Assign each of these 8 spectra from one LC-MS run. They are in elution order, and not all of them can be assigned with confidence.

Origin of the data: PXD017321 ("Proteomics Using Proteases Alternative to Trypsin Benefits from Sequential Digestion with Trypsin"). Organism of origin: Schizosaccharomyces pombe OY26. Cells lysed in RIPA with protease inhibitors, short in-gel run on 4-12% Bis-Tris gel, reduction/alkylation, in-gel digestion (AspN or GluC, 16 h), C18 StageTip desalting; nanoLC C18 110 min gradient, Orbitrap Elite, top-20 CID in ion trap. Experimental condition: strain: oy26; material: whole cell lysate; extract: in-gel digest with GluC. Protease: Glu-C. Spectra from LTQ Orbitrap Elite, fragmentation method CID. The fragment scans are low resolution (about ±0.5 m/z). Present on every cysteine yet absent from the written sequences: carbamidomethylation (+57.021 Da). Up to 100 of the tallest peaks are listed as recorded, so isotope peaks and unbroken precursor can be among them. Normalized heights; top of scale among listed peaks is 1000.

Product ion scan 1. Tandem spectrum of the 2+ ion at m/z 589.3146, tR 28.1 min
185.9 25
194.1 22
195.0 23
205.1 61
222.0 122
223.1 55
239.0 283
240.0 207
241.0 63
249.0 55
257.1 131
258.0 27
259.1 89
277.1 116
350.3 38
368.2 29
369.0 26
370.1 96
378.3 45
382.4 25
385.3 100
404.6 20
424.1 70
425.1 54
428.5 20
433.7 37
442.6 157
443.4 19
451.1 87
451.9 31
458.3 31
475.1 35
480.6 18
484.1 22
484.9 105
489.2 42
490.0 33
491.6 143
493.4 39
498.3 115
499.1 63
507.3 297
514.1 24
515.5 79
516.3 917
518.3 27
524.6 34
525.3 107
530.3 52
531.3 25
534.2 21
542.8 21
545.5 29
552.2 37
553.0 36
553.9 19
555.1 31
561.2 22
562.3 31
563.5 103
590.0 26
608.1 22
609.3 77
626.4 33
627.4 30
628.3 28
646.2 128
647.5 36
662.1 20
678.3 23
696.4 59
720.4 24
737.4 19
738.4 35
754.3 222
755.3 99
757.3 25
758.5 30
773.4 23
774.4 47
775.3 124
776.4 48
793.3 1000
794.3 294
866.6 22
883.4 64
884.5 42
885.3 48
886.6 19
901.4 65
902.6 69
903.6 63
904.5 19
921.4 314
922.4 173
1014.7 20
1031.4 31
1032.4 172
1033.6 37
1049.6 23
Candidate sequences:
1) KQKPSGKFEE - 99%
Peak labels:
b2-H2O	239.0
b2	257.1
y2-H2O	259.1
y2	277.1
b3-NH3	368.2
b3	385.3
y3	424.1
y9(2+)	525.3
b6	626.4
y6-H2O	678.3
b7-NH3	737.4
b7	754.3
b7 iso1	755.3
y7-H2O	775.3
y7-H2O iso1	776.4
y7	793.3
y7 iso1	794.3
b8-H2O	883.4
b8-H2O iso1	884.5
b8	901.4
y8	921.4
y8 iso1	922.4
y9-H2O	1031.4
y9-NH3	1032.4

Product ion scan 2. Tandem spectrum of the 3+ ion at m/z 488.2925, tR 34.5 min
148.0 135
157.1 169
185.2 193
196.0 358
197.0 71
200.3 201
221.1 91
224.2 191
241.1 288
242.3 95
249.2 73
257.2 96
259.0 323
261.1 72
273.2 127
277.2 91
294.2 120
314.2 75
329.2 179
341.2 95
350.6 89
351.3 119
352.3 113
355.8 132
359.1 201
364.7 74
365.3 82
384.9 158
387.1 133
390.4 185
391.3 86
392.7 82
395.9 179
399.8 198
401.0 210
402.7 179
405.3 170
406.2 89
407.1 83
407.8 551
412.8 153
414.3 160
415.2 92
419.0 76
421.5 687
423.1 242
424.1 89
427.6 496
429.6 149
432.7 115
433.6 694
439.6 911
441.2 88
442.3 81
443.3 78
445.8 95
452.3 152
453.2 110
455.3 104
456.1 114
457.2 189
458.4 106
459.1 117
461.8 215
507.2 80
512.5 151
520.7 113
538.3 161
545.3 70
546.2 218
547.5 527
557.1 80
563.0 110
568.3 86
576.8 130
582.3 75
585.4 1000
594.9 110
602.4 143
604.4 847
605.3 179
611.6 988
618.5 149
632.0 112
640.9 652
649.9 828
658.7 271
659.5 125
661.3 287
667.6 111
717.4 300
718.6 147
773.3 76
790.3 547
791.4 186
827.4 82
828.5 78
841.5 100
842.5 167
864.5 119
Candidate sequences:
1) QIKKTFLKAKEE - 98%
Peak labels:
y1	148.0
y2	277.2
b6-H2O(2+)	364.7
y3	405.3
y7(2+)	432.7
b11(3+)	439.6
y9(2+)	547.5
b5-NH3	582.3
y5	604.4
y5 iso1	605.3
y10(2+)	611.6
y6	717.4
y6 iso1	718.6
y7	864.5

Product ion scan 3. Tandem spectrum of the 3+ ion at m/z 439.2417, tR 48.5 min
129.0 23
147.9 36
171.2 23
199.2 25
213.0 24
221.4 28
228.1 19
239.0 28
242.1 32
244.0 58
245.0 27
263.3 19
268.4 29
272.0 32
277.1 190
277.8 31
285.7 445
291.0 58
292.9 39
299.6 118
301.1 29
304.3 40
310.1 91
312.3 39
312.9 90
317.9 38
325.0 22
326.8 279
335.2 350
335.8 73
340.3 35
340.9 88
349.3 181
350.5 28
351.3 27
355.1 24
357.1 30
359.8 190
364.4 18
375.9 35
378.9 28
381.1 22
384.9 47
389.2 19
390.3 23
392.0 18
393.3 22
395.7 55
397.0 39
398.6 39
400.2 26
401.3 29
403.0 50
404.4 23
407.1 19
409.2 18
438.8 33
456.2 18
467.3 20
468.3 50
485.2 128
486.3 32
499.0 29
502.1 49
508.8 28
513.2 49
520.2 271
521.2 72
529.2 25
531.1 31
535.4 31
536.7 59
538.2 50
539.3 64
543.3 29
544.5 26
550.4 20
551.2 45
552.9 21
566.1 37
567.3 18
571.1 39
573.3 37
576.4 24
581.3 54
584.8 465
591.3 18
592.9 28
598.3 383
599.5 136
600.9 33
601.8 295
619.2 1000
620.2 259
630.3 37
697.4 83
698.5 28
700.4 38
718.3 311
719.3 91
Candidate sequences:
1) IKDQIVVKDEE - 99%
Peak labels:
y1	147.9
b2	242.1
y2	277.1
b5(2+)	299.6
y5(2+)	310.1
b6(2+)	349.3
b3	357.1
y6(2+)	359.8
b4	485.2
b4 iso1	486.3
y4	520.2
y4 iso1	521.2
b10(2+)	584.8
b5	598.3
b5 iso1	599.5
y10(2+)	601.8
y5	619.2
y5 iso1	620.2
b6	697.4
b6 iso1	698.5
y6	718.3
y6 iso1	719.3

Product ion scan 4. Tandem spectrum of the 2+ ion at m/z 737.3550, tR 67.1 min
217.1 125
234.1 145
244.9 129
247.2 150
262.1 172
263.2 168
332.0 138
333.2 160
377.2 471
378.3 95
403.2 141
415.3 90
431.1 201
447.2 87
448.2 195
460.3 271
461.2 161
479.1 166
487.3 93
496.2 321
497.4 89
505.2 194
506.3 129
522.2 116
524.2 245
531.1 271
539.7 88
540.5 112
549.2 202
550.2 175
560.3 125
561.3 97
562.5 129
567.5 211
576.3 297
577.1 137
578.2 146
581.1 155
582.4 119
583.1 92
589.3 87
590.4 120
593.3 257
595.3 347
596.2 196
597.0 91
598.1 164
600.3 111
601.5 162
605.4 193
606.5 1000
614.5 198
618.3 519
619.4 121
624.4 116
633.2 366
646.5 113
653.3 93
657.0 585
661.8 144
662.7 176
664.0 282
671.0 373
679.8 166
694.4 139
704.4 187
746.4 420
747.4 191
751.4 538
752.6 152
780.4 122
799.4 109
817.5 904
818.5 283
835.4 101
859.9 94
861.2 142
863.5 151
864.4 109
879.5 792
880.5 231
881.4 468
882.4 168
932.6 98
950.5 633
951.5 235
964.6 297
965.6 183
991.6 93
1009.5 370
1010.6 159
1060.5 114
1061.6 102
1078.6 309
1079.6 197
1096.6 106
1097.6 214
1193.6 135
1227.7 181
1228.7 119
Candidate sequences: no reliable match

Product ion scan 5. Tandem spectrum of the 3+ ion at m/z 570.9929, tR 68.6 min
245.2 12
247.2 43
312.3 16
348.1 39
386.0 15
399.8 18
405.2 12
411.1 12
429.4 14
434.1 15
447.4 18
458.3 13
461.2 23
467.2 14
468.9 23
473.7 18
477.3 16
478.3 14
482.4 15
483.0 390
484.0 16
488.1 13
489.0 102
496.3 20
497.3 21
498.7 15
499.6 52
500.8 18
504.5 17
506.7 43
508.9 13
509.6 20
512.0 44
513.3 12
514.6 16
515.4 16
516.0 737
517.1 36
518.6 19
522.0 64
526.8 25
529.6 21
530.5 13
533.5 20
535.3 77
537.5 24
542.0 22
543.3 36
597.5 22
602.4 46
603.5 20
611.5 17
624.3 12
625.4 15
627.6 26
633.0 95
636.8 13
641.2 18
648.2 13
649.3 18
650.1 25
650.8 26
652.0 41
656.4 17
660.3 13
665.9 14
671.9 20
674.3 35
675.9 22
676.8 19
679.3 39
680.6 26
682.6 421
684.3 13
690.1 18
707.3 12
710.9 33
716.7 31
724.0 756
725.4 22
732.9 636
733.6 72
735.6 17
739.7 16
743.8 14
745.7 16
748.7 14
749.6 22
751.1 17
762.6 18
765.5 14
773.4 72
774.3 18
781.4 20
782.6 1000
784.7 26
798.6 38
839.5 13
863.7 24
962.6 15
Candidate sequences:
1) TGTKDVPVGKPLAVTVE - 90%
Peak labels:
y2	247.2
y3	348.1
b15(3+)	489.0
b12(2+)	597.5
b6	602.4
b6 iso1	603.5
b13(2+)	633.0
b14(2+)	682.6
b15-H2O(2+)	724.0
b15(2+)	732.9
b16(2+)	782.6
b8	798.6

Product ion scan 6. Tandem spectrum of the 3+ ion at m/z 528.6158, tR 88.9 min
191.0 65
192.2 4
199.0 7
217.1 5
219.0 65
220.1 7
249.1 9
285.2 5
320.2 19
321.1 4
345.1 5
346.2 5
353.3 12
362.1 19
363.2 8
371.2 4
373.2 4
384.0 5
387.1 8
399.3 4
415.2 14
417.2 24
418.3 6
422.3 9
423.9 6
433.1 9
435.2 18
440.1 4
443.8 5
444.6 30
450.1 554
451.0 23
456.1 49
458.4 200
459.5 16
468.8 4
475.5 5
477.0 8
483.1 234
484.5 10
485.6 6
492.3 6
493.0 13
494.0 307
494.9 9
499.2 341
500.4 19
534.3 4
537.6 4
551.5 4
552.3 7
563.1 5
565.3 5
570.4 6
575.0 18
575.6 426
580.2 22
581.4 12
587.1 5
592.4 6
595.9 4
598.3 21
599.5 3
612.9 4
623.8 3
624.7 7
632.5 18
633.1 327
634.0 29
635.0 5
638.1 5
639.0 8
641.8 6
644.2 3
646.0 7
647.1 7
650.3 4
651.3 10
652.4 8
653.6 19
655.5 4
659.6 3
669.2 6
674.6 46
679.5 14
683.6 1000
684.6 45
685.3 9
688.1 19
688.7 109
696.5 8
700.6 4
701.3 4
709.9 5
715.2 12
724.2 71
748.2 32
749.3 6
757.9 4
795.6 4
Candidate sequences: not identified

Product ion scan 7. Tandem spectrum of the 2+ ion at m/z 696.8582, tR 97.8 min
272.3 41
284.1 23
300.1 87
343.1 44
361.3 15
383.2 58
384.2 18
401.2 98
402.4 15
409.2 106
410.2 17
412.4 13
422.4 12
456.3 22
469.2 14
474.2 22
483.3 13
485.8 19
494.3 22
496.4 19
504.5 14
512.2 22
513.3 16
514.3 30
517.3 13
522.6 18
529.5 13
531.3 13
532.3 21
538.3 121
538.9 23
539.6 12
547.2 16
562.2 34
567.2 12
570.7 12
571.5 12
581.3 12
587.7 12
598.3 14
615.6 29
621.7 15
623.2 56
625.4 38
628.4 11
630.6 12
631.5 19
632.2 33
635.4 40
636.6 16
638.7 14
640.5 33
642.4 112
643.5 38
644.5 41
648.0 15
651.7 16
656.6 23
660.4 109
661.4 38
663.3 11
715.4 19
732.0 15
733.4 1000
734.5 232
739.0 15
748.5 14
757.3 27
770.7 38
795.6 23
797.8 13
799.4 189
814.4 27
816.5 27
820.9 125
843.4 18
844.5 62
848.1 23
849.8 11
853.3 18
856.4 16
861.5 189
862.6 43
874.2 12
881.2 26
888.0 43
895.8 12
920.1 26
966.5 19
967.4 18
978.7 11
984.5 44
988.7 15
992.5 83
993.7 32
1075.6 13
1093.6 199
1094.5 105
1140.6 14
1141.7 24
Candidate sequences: no peptide assigned

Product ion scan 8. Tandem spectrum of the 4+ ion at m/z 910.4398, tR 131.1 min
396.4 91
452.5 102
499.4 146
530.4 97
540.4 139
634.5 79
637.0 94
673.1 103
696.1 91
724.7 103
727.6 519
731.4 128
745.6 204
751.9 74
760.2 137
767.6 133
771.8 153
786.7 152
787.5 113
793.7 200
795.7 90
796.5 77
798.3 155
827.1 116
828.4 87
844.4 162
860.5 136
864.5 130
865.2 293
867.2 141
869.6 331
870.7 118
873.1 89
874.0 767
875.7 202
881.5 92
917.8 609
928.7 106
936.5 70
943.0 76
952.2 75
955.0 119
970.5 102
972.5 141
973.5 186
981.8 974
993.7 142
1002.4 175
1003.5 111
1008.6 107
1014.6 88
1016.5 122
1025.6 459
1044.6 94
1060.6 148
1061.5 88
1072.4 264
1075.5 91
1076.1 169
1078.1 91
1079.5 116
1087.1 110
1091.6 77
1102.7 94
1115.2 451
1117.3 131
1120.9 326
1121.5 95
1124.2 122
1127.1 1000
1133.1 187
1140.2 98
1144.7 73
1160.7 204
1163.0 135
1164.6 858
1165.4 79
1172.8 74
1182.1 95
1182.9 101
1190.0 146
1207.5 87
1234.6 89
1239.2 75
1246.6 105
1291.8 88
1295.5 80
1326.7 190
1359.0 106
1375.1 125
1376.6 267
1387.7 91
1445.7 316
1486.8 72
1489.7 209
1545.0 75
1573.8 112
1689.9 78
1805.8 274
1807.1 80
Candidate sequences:
1) AGADVVDVATDSMSGLTSQPSFGAVLASVDGTDKQLE - 90%
Peak labels:
b8	727.6
y15(2+)	751.9
b9	798.3
b10-H2O	881.5
y18(2+)	917.8
b20-H2O(2+)	943.0
b20(2+)	952.2
y19(2+)	981.8
b11	1014.6
y21(2+)	1075.5
y10	1091.6
b24(2+)	1133.1
y11-H2O	1144.7
y23(2+)	1160.7
b25(2+)	1182.9
b26(2+)	1239.2
b15	1376.6
y14	1445.7
b16	1489.7
b35(2+)	1689.9
b19	1805.8